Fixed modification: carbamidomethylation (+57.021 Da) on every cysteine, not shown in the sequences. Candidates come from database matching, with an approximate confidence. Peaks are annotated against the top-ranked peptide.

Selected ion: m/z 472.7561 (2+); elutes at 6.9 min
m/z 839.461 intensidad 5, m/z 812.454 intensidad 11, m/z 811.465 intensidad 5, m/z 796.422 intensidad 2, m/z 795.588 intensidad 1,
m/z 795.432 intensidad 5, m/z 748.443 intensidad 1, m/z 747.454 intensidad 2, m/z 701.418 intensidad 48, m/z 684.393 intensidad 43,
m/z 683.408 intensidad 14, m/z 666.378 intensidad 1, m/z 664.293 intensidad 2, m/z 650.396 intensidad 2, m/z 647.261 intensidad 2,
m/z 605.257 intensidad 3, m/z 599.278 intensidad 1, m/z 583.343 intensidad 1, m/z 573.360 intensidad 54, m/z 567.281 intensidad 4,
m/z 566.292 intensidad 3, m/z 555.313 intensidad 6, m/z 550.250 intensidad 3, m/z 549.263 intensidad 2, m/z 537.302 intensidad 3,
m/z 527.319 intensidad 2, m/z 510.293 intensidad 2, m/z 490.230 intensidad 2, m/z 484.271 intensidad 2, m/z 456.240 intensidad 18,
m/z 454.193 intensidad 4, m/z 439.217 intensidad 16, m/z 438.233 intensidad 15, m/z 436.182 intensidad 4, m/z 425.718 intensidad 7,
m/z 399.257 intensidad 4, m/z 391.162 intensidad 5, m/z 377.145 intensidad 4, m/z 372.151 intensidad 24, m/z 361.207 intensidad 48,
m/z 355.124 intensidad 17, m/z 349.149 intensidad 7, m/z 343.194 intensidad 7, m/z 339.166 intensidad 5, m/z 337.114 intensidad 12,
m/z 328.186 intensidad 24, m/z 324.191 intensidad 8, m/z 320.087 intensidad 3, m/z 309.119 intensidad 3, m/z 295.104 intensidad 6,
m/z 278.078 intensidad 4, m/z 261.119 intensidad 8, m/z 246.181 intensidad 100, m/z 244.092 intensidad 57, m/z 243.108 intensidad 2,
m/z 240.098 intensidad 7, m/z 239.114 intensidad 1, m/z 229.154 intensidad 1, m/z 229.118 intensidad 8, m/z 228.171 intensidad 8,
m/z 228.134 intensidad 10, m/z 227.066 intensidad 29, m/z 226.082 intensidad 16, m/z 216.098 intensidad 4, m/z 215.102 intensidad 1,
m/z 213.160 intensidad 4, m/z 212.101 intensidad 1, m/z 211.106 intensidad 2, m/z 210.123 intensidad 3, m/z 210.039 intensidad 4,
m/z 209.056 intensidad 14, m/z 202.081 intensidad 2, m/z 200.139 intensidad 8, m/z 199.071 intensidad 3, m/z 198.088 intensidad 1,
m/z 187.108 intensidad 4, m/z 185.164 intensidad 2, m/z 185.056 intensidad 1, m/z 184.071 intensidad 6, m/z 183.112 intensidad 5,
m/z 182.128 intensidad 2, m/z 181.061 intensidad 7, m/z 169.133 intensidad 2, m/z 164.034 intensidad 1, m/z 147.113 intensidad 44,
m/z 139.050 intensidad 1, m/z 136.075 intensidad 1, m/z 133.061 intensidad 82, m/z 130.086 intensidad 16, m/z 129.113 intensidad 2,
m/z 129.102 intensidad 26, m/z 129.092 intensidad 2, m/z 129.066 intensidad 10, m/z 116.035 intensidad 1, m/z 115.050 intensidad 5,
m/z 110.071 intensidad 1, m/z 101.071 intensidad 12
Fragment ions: 147.113 = y1, 246.181 = y2, 361.207 = y3, 573.360 = y5, 701.418 = y6, 244.092 = b2, 372.151 = b3, 129.102 = y1-H2O, 130.086 = y1-NH3, 228.171 = y2-H2O, 229.154 = y2-NH3, 343.194 = y3-H2O, 683.408 = y6-H2O, 684.393 = y6-NH3, 811.465 = y7-H2O, 812.454 = y7-NH3, 226.082 = b2-H2O, 227.066 = b2-NH3, 355.124 = b3-NH3, 454.193 = b4-NH3, 566.292 = b5-H2O, 567.281 = b5-NH3, 216.098 = a2, 185.164 = internal VL-CO, 187.108 = internal DV-CO, 200.139 = internal QV-CO, 213.160 = internal VL, 215.102 = internal DV, 228.134 = internal QV, 229.118 = internal LD, 328.186 = internal VLD, 101.071 = immonium Q
Best candidate: DQQVLDVK (firm, 99%)
PTMs: none
Elemental formula: C40H69N11O15
Calculated mass: 943.4975 Da
Error: +0.2 ppm
Bonds covered: 5 of 7
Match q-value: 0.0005
Residues the ladder does not order: D1-Q2, V4-L5

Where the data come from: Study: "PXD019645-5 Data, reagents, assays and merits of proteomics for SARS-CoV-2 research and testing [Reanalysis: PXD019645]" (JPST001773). The protein sample was treated with trypsin for digestion. Instrument for these spectra: Orbitrap Fusion Lumos.